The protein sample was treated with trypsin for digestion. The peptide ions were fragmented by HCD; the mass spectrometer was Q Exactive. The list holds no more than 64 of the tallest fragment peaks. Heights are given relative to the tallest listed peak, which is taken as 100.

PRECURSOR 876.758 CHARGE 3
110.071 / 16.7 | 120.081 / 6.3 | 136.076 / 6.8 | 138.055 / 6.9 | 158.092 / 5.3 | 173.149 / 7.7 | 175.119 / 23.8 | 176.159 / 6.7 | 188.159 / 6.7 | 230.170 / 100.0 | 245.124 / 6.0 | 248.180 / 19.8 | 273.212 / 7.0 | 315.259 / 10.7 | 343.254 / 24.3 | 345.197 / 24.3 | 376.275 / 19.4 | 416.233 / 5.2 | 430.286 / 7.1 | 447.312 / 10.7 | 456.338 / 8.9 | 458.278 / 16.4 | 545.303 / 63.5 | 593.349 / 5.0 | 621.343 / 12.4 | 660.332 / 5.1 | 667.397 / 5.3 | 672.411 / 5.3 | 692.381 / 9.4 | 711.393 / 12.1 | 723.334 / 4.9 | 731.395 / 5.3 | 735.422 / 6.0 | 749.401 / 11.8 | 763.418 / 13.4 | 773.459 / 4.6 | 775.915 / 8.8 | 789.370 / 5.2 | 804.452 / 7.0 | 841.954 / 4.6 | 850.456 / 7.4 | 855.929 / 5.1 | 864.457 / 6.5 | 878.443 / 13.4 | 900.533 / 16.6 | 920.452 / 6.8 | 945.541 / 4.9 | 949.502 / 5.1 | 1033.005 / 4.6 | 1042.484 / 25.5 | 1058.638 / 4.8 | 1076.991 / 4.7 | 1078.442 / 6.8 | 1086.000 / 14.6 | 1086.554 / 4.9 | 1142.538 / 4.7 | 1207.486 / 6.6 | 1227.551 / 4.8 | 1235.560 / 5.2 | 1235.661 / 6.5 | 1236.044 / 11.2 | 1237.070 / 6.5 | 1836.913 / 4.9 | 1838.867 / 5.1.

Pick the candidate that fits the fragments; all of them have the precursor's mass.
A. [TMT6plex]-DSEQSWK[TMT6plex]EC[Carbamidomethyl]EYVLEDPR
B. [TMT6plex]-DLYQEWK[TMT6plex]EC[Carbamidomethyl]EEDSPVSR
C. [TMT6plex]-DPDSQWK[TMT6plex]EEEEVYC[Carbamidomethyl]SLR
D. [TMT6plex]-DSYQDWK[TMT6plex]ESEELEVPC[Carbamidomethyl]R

B. Matched b and y ions per candidate: 3 for A, 18 for B, 3 for C and 3 for D.

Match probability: 99%
Ion assignments:
- 175.119: y_1 +R
- 545.303: y_5
- 660.332: y_6 +D
- 789.370: y_7 +E
- 1078.442: y_9 +C[Carbamidomethyl]E
- 1207.486: y_10 +E
- 1142.538: y_16^2
- 345.197: b_1 +[TMT6plex]-D
- 458.278: b_2 +L
- 621.343: b_3 +Y
- 749.401: b_4 +Q
- 878.443: b_5 +E
- 711.393: b_7^2 +WK[TMT6plex]
- 775.915: b_8^2 +E
- 855.929: b_9^2 +C[Carbamidomethyl]
- 920.452: b_10^2 +E
- 1042.484: b_12^2 +ED
- 1086.000: b_13^2 +S
- 158.092: y_1-NH3
- 245.124: y_2-NH3
- 731.395: b_4-H2O
- 1076.991: b_13-H2O^2
- 430.286: a_2
- 593.349: a_3
- 136.076: imm(Y)
- 230.170: whole tag